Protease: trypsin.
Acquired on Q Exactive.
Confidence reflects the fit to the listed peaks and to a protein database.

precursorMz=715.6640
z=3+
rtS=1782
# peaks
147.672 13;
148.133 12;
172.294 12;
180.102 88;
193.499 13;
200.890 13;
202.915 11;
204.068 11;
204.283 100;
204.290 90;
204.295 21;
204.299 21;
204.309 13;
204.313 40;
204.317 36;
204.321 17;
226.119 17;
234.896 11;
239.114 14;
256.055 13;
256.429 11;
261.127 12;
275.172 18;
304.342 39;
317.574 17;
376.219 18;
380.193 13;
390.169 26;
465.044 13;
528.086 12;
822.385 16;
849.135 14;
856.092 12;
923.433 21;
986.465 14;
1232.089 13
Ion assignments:
180.102	y4-NH3^2+
261.127	b2
275.172	y3
376.219	y4
380.193	int. ELH
390.169	b3
822.385	y8
923.433	y9
Matches:
* LM(ox)ELHGEGTTHTTTDETGAK | 0.90
Elemental formula: C87H141N25O36S
Theoretical neutral mass: 2143.9692 Da
Error: +0.5 ppm